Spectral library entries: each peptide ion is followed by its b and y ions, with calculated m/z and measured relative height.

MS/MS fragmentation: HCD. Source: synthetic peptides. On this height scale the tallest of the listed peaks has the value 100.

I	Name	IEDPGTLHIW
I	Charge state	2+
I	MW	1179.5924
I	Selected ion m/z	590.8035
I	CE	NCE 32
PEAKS
205.10 (13%) "y1" | 243.13 (57%) "b2" | 318.18 (7%) "y2" | 358.16 (30%) "b3" | 412.23 (31%) "y7^2" | 432.22 (2%) "b8^2" | 455.24 (30%) "y3" | 469.74 (4%) "y8^2"
568.32 (8%) "y4" | 613.28 (3%) "b6" | 669.37 (5%) "y5" | 726.39 (17%) "y6" | 823.45 (100%) "y7" | 863.43 (12%) "b8" | 938.47 (33%) "y8" | 976.51 (2%) "b9"
1067.52 (14%) "y9"
//

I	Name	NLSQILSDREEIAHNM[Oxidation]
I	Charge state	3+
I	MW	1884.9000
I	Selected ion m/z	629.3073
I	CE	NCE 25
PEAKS
166.05 (4%) "y1" | 228.13 (25%) "b2" | 280.10 (4%) "y2" | 315.17 (3%) "b3" | 417.16 (3%) "y3" | 443.22 (2%) "b4" | 488.19 (3%) "y4" | 508.23 (2%) "y8^2"
556.31 (2%) "b5" | 565.75 (2%) "y9^2" | 601.28 (1%) "y5" | 609.26 (11%) "y10^2" | 665.81 (21%) "y11^2" | 722.35 (17%) "y12^2" | 786.38 (18%) "y13^2" | 829.89 (100%) "y14^2"
886.44 (2%) "y15^2"
//

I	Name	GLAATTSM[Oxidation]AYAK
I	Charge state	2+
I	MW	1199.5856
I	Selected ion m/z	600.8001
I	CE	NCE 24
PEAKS
147.11 (10%) "y1" | 171.11 (42%) "b2" | 218.15 (15%) "y2" | 242.15 (82%) "b3" | 313.19 (36%) "b4" | 381.21 (10%) "y3" | 394.19 (1%) "y7^2" | 414.23 (21%) "b5"
444.71 (17%) "y8^2" | 452.25 (8%) "y4" | 480.23 (7%) "y9^2" | 515.28 (6%) "b6" | 515.75 (23%) "y10^2" | 572.29 (3%) "y11^2" | 599.29 (10%) "y5" | 602.31 (1%) "b7"
686.32 (39%) "y6" | 749.35 (2%) "b8" | 787.37 (64%) "y7" | 820.39 (3%) "b9" | 888.41 (100%) "y8" | 959.45 (54%) "y9" | 983.45 (4%) "b10" | 1030.49 (36%) "y10"
1054.49 (3%) "b11"
//

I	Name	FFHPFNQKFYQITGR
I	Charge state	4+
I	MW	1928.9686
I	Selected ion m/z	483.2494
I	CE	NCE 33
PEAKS
167.10 (3%) "y3^2" | 175.12 (16%) "y1" | 223.64 (1%) "y4^2" | 232.14 (22%) "y2" | 295.14 (2%) "b2" | 333.19 (100%) "y3" | 395.69 (2%) "b6^2" | 432.20 (38%) "b3"
446.27 (47%) "y4" | 459.72 (1%) "b7^2" | 500.26 (3%) "y12^3" | 523.76 (3%) "b8^2" | 529.26 (2%) "b4" | 574.33 (9%) "y5" | 597.30 (7%) "b9^2" | 627.83 (3%) "y10^2"
676.32 (5%) "b5" | 678.83 (5%) "b10^2" | 701.37 (2%) "y11^2" | 737.39 (9%) "y6" | 742.86 (2%) "b11^2" | 749.89 (12%) "y12^2" | 790.37 (3%) "b6" | 884.46 (9%) "y7"
918.43 (7%) "b7" | 1012.56 (3%) "y8" | 1046.52 (2%) "b8"
//

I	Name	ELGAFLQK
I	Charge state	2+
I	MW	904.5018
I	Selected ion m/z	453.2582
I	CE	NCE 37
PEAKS
147.11 (71%) "y1" | 243.13 (6%) "b2" | 268.17 (6%) "y4^2" | 275.17 (79%) "y2" | 388.26 (78%) "y3" | 535.32 (81%) "y4" | 606.36 (15%) "y5" | 663.38 (100%) "y6"
//

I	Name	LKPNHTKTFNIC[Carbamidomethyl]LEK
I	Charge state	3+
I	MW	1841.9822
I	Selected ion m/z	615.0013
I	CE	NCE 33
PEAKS
147.11 (30%) "y1" | 242.19 (17%) "b2" | 276.16 (14%) "y2" | 389.24 (12%) "y3" | 549.27 (21%) "y4" | 627.33 (4%) "y10^2" | 662.35 (7%) "y5" | 695.86 (31%) "y11^2"
752.88 (11%) "y12^2" | 776.40 (13%) "y6" | 801.41 (100%) "y13^2" | 923.47 (13%) "y7" | 1024.51 (22%) "y8" | 1152.61 (19%) "y9" | 1253.66 (14%) "y10" | 1390.71 (7%) "y11"
//

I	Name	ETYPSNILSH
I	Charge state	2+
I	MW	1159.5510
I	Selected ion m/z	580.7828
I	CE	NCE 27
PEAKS
156.08 (6%) "y1" | 231.10 (12%) "b2" | 243.11 (9%) "y2" | 356.19 (11%) "y3" | 384.21 (83%) "y7^2" | 394.16 (2%) "b3" | 465.74 (34%) "y8^2" | 469.28 (4%) "y4"
583.32 (6%) "y5" | 670.35 (16%) "y6" | 767.40 (100%) "y7" | 930.47 (17%) "y8"
//

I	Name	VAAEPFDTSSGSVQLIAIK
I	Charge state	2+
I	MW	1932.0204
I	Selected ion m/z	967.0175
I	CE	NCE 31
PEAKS
147.11 (25%) "y1" | 171.11 (74%) "b2" | 242.15 (100%) "b3" | 260.20 (20%) "y2" | 331.23 (60%) "y3" | 371.19 (44%) "b4" | 444.32 (26%) "y4" | 468.25 (7%) "b5"
557.40 (17%) "y5" | 615.31 (3%) "b6" | 685.46 (20%) "y6" | 730.34 (3%) "b7" | 781.92 (99%) "y15^2" | 784.53 (13%) "y7" | 831.39 (3%) "b8" | 871.56 (10%) "y8"
928.58 (38%) "y9" | 1015.61 (34%) "y10" | 1102.65 (42%) "y11" | 1203.69 (35%) "y12" | 1318.72 (29%) "y13" | 1465.79 (8%) "y14" | 1562.84 (31%) "y15"
//

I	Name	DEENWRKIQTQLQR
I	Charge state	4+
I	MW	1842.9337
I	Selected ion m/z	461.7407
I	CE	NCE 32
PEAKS
175.12 (38%) "y1" | 208.63 (3%) "y3^2" | 245.08 (24%) "b2" | 303.18 (48%) "y2" | 323.19 (2%) "y5^2" | 416.26 (81%) "y3" | 452.93 (5%) "y10^3" | 490.95 (25%) "y11^3"
507.81 (3%) "y8^2" | 533.96 (100%) "y12^3" | 544.32 (25%) "y4" | 576.98 (22%) "y13^3" | 585.86 (9%) "y9^2" | 645.37 (33%) "y5" | 650.82 (3%) "b10^2" | 678.90 (11%) "y10^2"
735.92 (9%) "y11^2" | 773.43 (16%) "y6" | 886.51 (2%) "y7"
//

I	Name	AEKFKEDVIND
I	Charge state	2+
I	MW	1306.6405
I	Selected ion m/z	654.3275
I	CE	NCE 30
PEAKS
134.04 (5%) "y1" | 201.09 (33%) "b2" | 248.09 (100%) "y2" | 329.18 (6%) "b3" | 361.17 (13%) "y3" | 424.71 (7%) "b7^2" | 460.24 (25%) "y4" | 474.25 (27%) "b8^2"
476.25 (16%) "b4" | 530.79 (16%) "b9^2" | 554.29 (20%) "y9^2" | 587.81 (21%) "b10^2" | 604.35 (8%) "b5" | 733.39 (7%) "b6" | 832.40 (9%) "y7" | 848.41 (12%) "b7"
947.48 (51%) "b8" | 979.47 (17%) "y8" | 1060.57 (62%) "b9" | 1107.57 (9%) "y9"
//

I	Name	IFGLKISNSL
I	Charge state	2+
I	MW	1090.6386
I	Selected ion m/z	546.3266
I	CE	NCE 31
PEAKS
132.10 (17%) "y1" | 219.13 (23%) "y2" | 261.16 (29%) "b2" | 318.18 (16%) "b3" | 559.36 (12%) "b5" | 661.39 (15%) "y6" | 774.47 (8%) "y7" | 831.49 (100%) "y8"
873.52 (10%) "b8" | 960.55 (9%) "b9" | 978.56 (44%) "y9"
//

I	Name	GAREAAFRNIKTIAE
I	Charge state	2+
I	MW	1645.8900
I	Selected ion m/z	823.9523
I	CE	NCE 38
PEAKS
129.07 (41%) "b2" | 148.06 (30%) "y1" | 219.10 (70%) "y2" | 285.17 (94%) "b3" | 332.18 (6%) "y3" | 414.21 (48%) "b4" | 430.23 (63%) "b8^2" | 433.23 (5%) "y4"
485.25 (27%) "b5" | 487.25 (62%) "b9^2" | 543.79 (19%) "b10^2" | 556.28 (44%) "b6" | 561.32 (30%) "y5" | 607.84 (100%) "b11^2" | 658.37 (38%) "b12^2" | 703.35 (52%) "b7"
714.91 (49%) "b13^2" | 750.43 (56%) "b14^2" | 759.92 (83%) "y13^2" | 859.45 (17%) "b8" | 944.55 (21%) "y8" | 1086.58 (98%) "b10" | 1091.62 (10%) "y9" | 1162.66 (24%) "y10"
1233.69 (49%) "y11" | 1362.74 (35%) "y12"
//

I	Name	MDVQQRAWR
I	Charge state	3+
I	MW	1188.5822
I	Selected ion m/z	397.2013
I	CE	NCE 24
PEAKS
175.12 (2%) "y1" | 247.07 (5%) "b2" | 358.70 (2%) "y5^2" | 422.73 (9%) "y6^2" | 472.26 (37%) "y7^2" | 529.78 (100%) "y8^2"
//

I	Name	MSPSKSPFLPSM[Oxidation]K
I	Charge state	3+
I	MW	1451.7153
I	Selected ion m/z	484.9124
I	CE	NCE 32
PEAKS
147.11 (5%) "y1" | 219.08 (32%) "b2" | 239.62 (21%) "y4^2" | 294.15 (10%) "y2" | 296.16 (2%) "y5^2" | 381.18 (13%) "y3" | 418.22 (5%) "y7^2" | 478.23 (100%) "y4"
488.25 (1%) "b9^2" | 525.79 (5%) "y9^2" | 569.30 (6%) "y10^2" | 591.32 (13%) "y5" | 617.83 (23%) "y11^2" | 661.34 (9%) "y12^2" | 738.39 (3%) "y6" | 835.44 (21%) "y7"
862.41 (4%) "b8" | 922.47 (12%) "y8" | 1050.57 (2%) "y9" | 1137.60 (3%) "y10"
//